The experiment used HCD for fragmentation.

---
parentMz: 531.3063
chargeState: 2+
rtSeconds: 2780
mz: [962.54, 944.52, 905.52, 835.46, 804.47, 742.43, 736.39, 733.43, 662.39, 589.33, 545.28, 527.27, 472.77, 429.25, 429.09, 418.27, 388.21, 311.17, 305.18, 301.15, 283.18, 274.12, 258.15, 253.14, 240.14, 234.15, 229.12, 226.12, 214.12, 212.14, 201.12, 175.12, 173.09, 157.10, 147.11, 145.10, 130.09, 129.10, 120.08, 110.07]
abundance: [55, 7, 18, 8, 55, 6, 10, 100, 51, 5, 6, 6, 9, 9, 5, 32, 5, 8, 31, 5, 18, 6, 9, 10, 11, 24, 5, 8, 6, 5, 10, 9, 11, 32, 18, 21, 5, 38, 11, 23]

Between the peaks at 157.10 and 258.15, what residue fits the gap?
A difference of 101.05 is observed; it matches threonine (T), residue mass 101.05.

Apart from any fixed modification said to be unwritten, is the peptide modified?
None to report.

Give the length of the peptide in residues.
11 residues in total.

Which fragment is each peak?
147.11 = y1 +K, 234.15 = y2 +S, 305.18 = y3 +A, 418.27 = y4 +L, 662.39 = y6 +ML, 733.43 = y7 +A, 804.47 = y8 +A, 905.52 = y9 +T, 962.54 = y10 +G, 157.10 = b2 +VG, 258.15 = b3 +T, 130.09 = y1-NH3, 944.52 = y10-H2O, 472.77 = y10-H2O(2+), 240.14 = b3-H2O, 311.17 = b4-H2O, 129.10 = a2, 145.10 = int(TA-CO), 173.09 = int(TA), 274.12 = int(AAM), 301.15 = int(GTAA), 429.25 = int(AMLL)

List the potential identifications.
VGTAAMLLASK
How sure: very strong, 99%
Alternative assignments: nothing close